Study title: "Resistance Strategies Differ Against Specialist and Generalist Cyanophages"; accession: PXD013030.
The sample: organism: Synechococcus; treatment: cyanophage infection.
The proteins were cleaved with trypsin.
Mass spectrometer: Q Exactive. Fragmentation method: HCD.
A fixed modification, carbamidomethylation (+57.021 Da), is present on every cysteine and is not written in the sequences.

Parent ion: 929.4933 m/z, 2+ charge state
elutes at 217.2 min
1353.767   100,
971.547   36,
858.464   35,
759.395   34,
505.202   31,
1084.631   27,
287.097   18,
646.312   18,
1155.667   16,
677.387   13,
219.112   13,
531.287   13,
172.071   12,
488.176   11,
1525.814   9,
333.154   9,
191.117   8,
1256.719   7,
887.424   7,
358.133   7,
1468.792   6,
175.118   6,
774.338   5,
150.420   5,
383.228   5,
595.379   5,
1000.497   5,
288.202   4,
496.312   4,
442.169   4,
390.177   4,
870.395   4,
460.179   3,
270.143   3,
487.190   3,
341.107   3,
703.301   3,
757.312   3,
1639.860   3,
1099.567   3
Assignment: FANGDPTALLVIDNELR
Est. probability: 90%
Monoisotopic mass: 1856.9632 Da | Error: +4.7 ppm | Share of listed intensity explained: 97% | Bond coverage: 14 of 16
Fragment assignments: 175.118 y1, 288.202 y2, 531.287 y4, 646.312 y5, 759.395 y6, 858.464 y7, 971.547 y8, 1084.631 y9, 1155.667 y10, 1256.719 y11, 1353.767 y12, 677.387 y12(2+), 1468.792 y13, 1525.814 y14, 1639.860 y15, 219.112 b2, 333.154 b3, 390.177 b4, 505.202 b5, 703.301 b7, 774.338 b8, 887.424 b9, 1000.497 b10, 1099.567 b11, 487.190 b5-H2O, 488.176 b5-NH3, 757.312 b8-NH3, 870.395 b9-NH3, 191.117 a2, 172.071 int(NG), 270.143 int(PTA), 287.097 int(NGD), 358.133 int(ANGD), 383.228 int(PTAL), 496.312 int(PTALL), 595.379 int(PTALLV)